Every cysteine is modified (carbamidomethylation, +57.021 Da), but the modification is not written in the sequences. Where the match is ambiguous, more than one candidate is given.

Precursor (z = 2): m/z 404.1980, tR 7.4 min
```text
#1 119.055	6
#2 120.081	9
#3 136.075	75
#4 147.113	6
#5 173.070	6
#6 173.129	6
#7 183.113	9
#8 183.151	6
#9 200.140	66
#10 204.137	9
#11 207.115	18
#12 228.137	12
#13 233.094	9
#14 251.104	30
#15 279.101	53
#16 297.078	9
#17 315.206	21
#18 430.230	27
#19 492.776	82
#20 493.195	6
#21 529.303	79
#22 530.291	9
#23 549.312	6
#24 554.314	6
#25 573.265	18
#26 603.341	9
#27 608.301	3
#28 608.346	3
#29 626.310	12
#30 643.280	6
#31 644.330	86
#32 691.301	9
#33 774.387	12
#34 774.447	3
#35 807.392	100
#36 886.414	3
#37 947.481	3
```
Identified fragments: 147.11 [y1], 315.21 [y3], 430.23 [y4], 529.30 [y5], 644.33 [y6], 279.10 [b2], 493.20 [b4], 626.31 [y6-18], 643.28 [b6-18], 251.10 [a2], 807.39 [prec], 136.08 [immonium Y]
First choice: YDVDAPK, 0.98
Molecular formula: C36H54N8O13
Calculated monoisotopic mass: 806.3810 Da
Mass error: +0.5 ppm
Explained intensity: 60%
Cleavages seen: 5 of 6
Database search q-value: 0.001
Order taken from the database: A5-P6

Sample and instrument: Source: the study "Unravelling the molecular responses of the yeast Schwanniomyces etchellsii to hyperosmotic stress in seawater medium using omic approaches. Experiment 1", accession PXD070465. Experimental condition: organism: Schwanniomyces etchellsii; strain: CECT 11406; material: yeast cells. Proteins were proteolysed with trypsin. MS used: TripleTOF 6600+.